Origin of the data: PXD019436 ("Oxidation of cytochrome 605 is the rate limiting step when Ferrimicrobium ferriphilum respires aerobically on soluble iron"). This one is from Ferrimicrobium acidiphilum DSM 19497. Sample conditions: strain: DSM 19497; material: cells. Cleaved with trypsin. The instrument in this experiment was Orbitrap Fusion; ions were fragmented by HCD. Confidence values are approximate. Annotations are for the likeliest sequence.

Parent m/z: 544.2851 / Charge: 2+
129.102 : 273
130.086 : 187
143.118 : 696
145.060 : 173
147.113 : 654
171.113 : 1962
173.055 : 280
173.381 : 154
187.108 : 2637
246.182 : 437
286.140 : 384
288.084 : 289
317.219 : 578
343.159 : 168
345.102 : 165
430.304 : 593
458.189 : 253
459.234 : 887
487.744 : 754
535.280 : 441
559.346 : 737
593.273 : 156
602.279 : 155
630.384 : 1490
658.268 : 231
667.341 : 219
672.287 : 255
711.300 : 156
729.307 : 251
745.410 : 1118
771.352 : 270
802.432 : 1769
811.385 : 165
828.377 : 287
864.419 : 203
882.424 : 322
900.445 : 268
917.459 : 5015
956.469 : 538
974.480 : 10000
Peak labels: y1-H2O (129.102), y1-NH3 (130.086), a2 (143.118), int GN[+0.9840]-CO (145.060), y1 (147.113), b2 (171.113), int GN[+0.9840] (173.055), y2 (246.182), b3 (286.140), int N[+0.9840]GD (288.084), y3 (317.219), b4 (343.159), int GN[+0.9840]GD (345.102), y4 (430.304), b5 (458.189), y9++ (459.234), y10++ (487.744), p-H2O++ (535.280), y5 (559.346), y6 (630.384), b7 (658.268), y7 (745.410), b8 (771.352), y8 (802.432), y9 (917.459), y10-H2O (956.469), y10 (974.480)
Potential peptides: {"LGN[+0.9840]GDAELAVK": "almost certain, 99%"}
Molecular formula: C46H78N12O18
Precursor mass error: -0.1 ppm
Explained intensity: 85%
Bonds covered: 10 of 10
Protein match: AAA ATPase forming ring-shaped complexes (mpa, A0A0D8FXC0)
Taxon: Ferrimicrobium acidiphilum
Order not fixed by the main ion series: none